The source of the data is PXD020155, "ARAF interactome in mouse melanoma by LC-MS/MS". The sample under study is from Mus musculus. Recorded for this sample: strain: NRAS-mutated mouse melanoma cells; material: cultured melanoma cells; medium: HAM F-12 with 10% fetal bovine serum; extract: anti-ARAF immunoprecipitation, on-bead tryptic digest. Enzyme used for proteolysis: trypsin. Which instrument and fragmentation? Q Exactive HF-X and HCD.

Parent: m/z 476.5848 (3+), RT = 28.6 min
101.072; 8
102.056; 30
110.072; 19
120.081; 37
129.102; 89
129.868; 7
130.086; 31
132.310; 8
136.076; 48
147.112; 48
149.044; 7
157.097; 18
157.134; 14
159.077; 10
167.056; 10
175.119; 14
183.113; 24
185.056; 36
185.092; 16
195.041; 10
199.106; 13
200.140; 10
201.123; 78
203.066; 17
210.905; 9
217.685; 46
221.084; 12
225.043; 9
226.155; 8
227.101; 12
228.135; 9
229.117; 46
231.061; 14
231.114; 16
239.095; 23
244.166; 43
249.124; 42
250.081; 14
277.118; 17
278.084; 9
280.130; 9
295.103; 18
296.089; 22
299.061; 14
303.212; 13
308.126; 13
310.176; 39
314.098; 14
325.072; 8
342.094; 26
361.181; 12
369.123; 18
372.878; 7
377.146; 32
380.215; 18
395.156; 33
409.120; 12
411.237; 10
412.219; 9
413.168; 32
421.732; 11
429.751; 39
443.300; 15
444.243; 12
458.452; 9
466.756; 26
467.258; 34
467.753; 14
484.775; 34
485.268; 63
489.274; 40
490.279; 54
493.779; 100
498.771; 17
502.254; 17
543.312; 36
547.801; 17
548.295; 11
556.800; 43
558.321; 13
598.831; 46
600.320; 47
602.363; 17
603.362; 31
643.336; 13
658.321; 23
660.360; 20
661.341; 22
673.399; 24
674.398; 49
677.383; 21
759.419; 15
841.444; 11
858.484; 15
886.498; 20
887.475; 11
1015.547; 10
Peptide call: VESPETNIDKAPK
Confidence: 99%
Modified residues: none | Formula: C61H102N16O23 | Calculated monoisotopic mass: 1426.7304 Da | Share of listed intensity explained: 24% | Bonds covered: 8 of 12 | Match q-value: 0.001 | From protein: Zinc finger CCCH domain-containing protein 11A (Zc3h11a, Q6NZF1) | Residues: 310-322 | Organism: Mus musculus | Observed mass: 1426.733 Da
Peak assignments: 102.056 imm E | 129.102 y1-H2O | 130.086 y1-NH3 | 147.112 y1 | 201.123 a2 | 226.155 y2-H2O | 229.117 b2 | 244.166 y2 | 443.300 y4 | 547.801 y10-H2O(2+) | 548.295 y10-NH3(2+) | 556.800 y10(2+) | 558.321 y5 | 600.320 y11(2+) | 886.498 y8 | 1015.547 y9